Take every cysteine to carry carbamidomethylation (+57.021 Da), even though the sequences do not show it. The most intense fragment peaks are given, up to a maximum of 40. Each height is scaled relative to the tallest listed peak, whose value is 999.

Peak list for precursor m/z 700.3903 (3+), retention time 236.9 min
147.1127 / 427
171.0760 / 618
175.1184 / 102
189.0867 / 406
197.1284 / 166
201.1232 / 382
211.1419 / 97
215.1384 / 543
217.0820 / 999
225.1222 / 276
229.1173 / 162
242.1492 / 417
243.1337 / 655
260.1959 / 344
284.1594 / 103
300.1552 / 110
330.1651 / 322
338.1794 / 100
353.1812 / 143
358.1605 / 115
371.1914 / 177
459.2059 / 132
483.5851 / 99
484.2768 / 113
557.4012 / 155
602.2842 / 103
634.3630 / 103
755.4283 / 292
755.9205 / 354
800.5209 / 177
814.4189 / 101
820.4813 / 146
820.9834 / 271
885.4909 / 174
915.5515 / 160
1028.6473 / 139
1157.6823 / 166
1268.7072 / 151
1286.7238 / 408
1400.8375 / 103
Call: TDLEIQIEELN[Deamidated]KDLALLK (0.99)
Elemental formula: C93H159N21O33 | Precursor error: +3.9 ppm | Explained intensity: 82% | Backbone bonds with an ion: 11 of 17 | Source protein: Keratin, type I cytoskeletal 20 (KRT20, P35900) | Organism: Homo sapiens | Stretches of unproven order: T1-D2, I5-I7, K12-D13, L14-L16
Annotation:
m/z 217.0820: b2
m/z 243.1337: internal LE
m/z 215.1384: internal LE-28
m/z 147.1127: y1
m/z 242.1492: internal IQ
m/z 1286.7238: y11
m/z 189.0867: a2
m/z 201.1232: internal DL-28
m/z 755.9205: y13-17(2+)
m/z 260.1959: y2
m/z 330.1651: b3
m/z 755.4283: y13-18(2+)
m/z 225.1222: internal LE-18
m/z 820.9834: y14(2+)
m/z 371.1914: internal EIQ
m/z 800.5209: y7
m/z 885.4909: y15(2+)
m/z 1157.6823: y10
m/z 229.1173: internal DL
m/z 915.5515: y8
m/z 557.4012: y5
m/z 1268.7072: y11-18
m/z 353.1812: internal EIQ-18
m/z 1028.6473: y9
m/z 459.2059: b4
m/z 358.1605: internal DLE
m/z 484.2768: internal LEIQ
m/z 300.1552: internal DLA

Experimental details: The sample is from Homo sapiens. Conditions of this sample: material: colon mucosa biopsy; clinical group: rheumatoid arthritis, gastrointestinal healthy; method: label-free LC-MS/MS, Q Exactive Plus, positive DDA. The proteins underwent trypsin digestion. Fragmentation method: HCD.